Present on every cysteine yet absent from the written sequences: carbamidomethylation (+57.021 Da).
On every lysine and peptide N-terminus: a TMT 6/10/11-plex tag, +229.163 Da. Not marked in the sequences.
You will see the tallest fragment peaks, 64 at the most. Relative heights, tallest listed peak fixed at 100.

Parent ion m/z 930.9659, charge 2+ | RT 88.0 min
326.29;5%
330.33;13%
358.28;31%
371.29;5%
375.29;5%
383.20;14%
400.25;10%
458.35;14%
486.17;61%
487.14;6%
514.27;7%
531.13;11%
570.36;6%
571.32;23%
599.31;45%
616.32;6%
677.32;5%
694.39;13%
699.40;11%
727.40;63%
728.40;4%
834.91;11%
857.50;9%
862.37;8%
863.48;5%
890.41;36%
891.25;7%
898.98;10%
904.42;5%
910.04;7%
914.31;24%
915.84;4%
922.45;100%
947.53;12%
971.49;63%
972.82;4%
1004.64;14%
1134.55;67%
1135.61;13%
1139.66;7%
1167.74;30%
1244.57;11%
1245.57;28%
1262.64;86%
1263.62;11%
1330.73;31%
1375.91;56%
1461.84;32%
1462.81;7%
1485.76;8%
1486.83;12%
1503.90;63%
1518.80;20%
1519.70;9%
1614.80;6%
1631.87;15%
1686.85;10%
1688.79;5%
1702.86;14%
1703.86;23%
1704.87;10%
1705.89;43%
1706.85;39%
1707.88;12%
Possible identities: {"QQIQYGGYYMGPAR": 0.99}
Modifications: only the fixed ones; Molecular formula: C81[13C]4H126N21[15N]O23S; Mass error: -1.0 ppm
What each peak is: y4 (400.25), y5 (531.13), y6 (694.39), y7 (857.50), y8 (914.31), y9 (971.49), y10 (1134.55), y11 (1262.64), y12 (1375.91), y13 (1503.90), b1 (358.28), b3 (599.31), b4 (727.40), b5 (890.41), b6 (947.53), b7 (1004.64), b8 (1167.74), b9 (1330.73), b10 (1461.84), b11 (1518.80), b13 (1686.85), y3-NH3 (326.29), y4-NH3 (383.20), y5-NH3 (514.27), y6-NH3 (677.32), y11-H2O (1244.57), y11-NH3 (1245.57), y13-H2O (1485.76), y13-NH3 (1486.83), a1 (330.33), a2 (458.35), a3 (571.32), a4 (699.40), a5 (862.37), a8 (1139.66), b2 or y9^2 (486.17), prec-H2O^2 (922.45), b4 isotope (728.40), b5 isotope (891.25), y10 isotope (1135.61), y11 isotope (1263.62), b10 isotope (1462.81), b11 isotope (1519.70)

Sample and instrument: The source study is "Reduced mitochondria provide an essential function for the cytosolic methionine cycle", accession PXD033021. The analysed material came from Paratrimastix pyriformis. Conditions of this sample: material: cells; tmt channels: differential centrifugation subcellular fractions (LOPIT). The proteins had been digested by trypsin. MS2 spectra: CID, acquired on Orbitrap Fusion. MS2 resolution: low (0.5 m/z tolerance).